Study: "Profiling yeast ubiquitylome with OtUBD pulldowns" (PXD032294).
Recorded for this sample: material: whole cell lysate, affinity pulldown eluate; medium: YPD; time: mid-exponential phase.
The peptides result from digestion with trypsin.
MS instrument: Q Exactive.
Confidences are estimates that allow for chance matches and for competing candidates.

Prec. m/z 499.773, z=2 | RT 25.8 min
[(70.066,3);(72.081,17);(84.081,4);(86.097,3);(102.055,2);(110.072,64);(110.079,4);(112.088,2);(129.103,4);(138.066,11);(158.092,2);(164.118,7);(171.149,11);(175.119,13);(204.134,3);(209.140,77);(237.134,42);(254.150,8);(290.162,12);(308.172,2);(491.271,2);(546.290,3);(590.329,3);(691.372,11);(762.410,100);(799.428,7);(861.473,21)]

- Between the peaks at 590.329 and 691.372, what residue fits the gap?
  For a gap of 101.043, the match is threonine (T), with residue mass 101.048.

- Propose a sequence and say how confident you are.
  HVATASSVAR
Conf.: 0.99
Alternative assignments: none close

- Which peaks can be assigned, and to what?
  175.12 y1; 590.33 y6; 691.37 y7; 762.41 y8; 861.47 y9; 237.13 b2; 308.17 b3; 158.09 y1-NH3; 290.16 b3-H2O; 209.14 a2; 72.08 imm(V); 110.07 imm(H); 112.09 imm(R-NH3)

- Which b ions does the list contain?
  b2 and b3.